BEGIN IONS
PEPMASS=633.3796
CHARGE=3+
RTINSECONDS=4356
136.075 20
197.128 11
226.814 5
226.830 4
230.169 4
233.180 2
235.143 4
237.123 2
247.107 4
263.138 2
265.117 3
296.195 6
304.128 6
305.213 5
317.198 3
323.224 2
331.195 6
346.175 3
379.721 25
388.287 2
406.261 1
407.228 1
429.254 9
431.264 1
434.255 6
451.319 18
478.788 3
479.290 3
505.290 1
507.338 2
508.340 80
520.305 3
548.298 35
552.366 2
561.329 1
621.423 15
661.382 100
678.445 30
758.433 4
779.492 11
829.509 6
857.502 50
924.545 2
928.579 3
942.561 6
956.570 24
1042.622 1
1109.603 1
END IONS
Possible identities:
1. [TMTpro]-ENIPVVYTGIGK[TMTpro] (very strong, 99%)
Elemental formula: C75[13C]14H146N16[15N]4O24; Monoisotopic mass: 1897.1170 Da; Bonds covered: 11 of 11; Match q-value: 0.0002; Protein: Putative MTA/SAH nucleosidase (Bd0846, Q6MPK6); Residues: 18-29; Organism: Bdellovibrio bacteriovorus; Neutral mass: 1897.117 Da
Annotation: y(1) (451.319); y(2) (508.340); y(3) (621.423); y(4) (678.445); y(5) (779.492); y(6) (942.561); b(1) (434.255); b(2) (548.298); b(3) (661.382); b(4) (758.433); b(5) (857.502); b(6) (956.570); y(6)-H2O (924.545); a(1) (406.261); a(2) (520.305); a(5) (829.509); a(6) (928.579); int PV (197.128); int VY-CO (235.143); int YT-CO (237.123); int YT-H2O (247.107); int VY (263.138); int YT (265.117); int PVV (296.195); Imm-Y (136.075); intact tag (305.213)

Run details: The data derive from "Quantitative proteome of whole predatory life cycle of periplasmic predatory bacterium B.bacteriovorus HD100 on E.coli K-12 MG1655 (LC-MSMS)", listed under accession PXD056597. Source organism: Bdellovibrio bacteriovorus HD100. Recorded for this sample: strain: HD100 and K-12 MG1655; material: cell pellet; genotype: wild type; medium: Ca/HEPES buffer. Protease used: trypsin. Instrument used: Orbitrap Fusion Lumos.